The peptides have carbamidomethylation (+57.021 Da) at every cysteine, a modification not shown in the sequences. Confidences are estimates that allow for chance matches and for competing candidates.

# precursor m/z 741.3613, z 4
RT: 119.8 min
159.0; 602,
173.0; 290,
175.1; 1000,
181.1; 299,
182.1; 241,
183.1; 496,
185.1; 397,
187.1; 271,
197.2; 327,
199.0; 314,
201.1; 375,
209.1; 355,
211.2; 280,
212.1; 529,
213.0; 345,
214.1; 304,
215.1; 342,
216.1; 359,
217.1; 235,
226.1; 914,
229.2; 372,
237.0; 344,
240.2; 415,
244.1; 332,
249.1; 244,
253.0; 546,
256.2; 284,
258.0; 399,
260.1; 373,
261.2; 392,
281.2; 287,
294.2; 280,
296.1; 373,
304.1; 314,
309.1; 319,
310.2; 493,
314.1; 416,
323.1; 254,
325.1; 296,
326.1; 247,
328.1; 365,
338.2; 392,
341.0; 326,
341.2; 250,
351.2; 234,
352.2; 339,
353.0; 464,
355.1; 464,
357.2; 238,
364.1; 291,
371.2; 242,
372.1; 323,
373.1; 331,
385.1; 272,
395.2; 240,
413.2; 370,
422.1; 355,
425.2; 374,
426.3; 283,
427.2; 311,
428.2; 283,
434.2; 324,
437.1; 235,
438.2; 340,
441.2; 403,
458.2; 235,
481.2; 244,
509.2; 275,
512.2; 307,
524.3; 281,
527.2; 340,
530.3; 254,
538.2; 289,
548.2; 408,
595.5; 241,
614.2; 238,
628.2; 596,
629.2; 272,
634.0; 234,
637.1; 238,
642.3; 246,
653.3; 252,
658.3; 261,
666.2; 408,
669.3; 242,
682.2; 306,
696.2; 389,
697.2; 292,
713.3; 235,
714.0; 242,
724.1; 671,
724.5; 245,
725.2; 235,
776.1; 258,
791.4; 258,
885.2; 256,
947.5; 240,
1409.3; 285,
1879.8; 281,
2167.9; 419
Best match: LTVSRPHPLWSEQDPEQWWQATDR (90%)
Modified residues: none
Chemical formula: C133H192N38O40
Monoisotopic mass: 2961.4158 Da
Intensity explained: 10%
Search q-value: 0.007
Source protein: Xylulose kinase (xylB, P09099)
Fragment matches: 175.1 y1 +R, 215.1 b2 +LT, 314.1 b3 +V, 791.4 b7, 197.2 b2-H2O, 187.1 a2, 159.0 immonium W

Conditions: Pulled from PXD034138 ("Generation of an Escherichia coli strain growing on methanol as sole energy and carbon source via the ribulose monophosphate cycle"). Species sampled: Escherichia coli. Digestion enzyme: trypsin. Acquisition was done on Orbitrap Fusion Lumos. MS2 resolution: low (0.5 m/z tolerance).